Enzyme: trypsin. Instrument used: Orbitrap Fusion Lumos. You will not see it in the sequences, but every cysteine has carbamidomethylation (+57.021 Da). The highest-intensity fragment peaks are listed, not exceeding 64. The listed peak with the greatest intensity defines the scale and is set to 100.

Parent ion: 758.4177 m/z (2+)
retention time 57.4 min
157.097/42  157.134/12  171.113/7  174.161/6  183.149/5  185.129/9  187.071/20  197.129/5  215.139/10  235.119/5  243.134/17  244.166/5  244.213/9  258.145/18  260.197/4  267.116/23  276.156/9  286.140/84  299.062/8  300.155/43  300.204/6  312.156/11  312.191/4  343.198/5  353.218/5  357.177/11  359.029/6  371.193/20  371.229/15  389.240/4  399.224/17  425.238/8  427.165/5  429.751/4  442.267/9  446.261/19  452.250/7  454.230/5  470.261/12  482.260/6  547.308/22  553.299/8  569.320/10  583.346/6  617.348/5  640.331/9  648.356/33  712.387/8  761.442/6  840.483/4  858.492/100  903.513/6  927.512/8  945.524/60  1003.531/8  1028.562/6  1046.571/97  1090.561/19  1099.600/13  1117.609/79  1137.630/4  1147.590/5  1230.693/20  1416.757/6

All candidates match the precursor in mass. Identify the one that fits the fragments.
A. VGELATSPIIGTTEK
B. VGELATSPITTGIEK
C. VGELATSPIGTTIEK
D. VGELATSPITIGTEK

Answer: B

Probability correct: 0.99
Ions assigned:
* 157.097 = b2
* 157.134 = int LA-CO
* 171.113 = int GI
* 185.129 = int LA
* 187.071 = int GE
* 197.129 = int IT-H2O
* 215.139 = int IT
* 243.134 = int EL
* 258.145 = a3
* 276.156 = y2
* 286.140 = b3
* 300.155 = int GEL
* 312.191 = int PIT
* 357.177 = int ATSP
* 371.193 = int GELA
* 371.229 = y3-H2O
* 389.240 = y3
* 399.224 = b4
* 429.751 = y8^2
* 442.267 = a5
* 446.261 = y4
* 452.250 = b5-H2O
* 470.261 = b5
* 547.308 = y5
* 553.299 = b6-H2O
* 583.346 = int PITTGI
* 640.331 = b7-H2O
* 648.356 = y6
* 761.442 = y7
* 840.483 = y8-H2O
* 858.492 = y8
* 927.512 = y9-H2O
* 945.524 = y9
* 1028.562 = y10-H2O
* 1046.571 = y10
* 1099.600 = y11-H2O
* 1117.609 = y11
* 1230.693 = y12
* 1416.757 = y14